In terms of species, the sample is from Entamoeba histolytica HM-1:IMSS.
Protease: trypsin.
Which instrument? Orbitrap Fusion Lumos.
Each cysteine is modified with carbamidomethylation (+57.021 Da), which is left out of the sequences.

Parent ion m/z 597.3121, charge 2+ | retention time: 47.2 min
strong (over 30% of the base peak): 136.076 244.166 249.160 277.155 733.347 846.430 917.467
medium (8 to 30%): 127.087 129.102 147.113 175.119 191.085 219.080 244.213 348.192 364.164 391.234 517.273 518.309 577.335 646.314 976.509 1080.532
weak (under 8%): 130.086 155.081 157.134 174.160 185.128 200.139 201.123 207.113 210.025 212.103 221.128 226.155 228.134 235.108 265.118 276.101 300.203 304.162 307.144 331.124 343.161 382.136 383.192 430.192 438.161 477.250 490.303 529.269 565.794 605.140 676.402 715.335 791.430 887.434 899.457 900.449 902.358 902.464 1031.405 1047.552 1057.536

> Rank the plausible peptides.
IYAISENVER
Confidence: 0.99

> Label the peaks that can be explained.
175.12	y1+
304.16	y2+
517.27	y4+
646.31	y5+
733.35	y6+
846.43	y7+
917.47	y8+
1080.53	y9+
277.16	b2+
348.19	b3+
715.34	y6-H2O+
899.46	y8-H2O+
900.45	y8-NH3+
249.16	a2+
157.13	internal AI-CO
185.13	internal AI
201.12	internal IS
207.11	internal YA-CO
235.11	internal YA
331.12	internal SEN
343.16	internal ENV
430.19	internal SENV
136.08	immonium Y
Likely interfering peptide: M[+15.9949]AGQDVSVFPK, 2+, precursor 597.80. Ions: y1+ 147.11, b2+ 219.08, y2+ 244.17, b3+ 276.10, y3+ 391.23, y4+ 490.30, y5+ 577.34, y6+ 676.40, y7+ 791.43, y9+ 976.51, y10+ 1047.55